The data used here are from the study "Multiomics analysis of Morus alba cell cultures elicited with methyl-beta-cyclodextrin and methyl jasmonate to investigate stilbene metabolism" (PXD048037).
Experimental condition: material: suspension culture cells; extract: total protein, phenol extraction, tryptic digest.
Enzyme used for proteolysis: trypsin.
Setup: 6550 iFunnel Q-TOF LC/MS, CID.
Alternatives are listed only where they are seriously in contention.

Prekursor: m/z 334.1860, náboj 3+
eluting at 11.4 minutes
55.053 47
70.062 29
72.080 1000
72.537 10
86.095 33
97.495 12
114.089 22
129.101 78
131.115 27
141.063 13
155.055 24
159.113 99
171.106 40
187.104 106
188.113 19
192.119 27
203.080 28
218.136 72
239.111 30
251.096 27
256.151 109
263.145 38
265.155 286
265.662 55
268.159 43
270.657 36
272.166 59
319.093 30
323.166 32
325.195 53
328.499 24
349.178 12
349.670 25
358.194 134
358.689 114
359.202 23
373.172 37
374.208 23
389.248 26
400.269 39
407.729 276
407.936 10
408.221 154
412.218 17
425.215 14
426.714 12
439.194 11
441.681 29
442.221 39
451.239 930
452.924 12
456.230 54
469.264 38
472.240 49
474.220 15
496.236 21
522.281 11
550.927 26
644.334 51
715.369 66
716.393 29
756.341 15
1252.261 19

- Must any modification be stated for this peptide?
  No reportable modification.

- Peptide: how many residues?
  Its length is 9 residues.

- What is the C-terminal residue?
  R (arginine).

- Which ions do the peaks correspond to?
  400.269	y3
265.155	y4²⁺
644.334	y5
715.369	y6
358.194	y6²⁺
407.729	y7²⁺
451.239	y8²⁺
187.104	b2
472.240	b5
256.151	y4-H2O²⁺
349.178	y6-H2O²⁺
349.670	y6-NH3²⁺
159.113	a2
373.172	DEK internal
72.080	V immonium

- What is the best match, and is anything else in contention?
  VSVADEKPR (very strong)

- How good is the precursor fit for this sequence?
  Expected m/z 334.1856; deviation +1.3 ppm.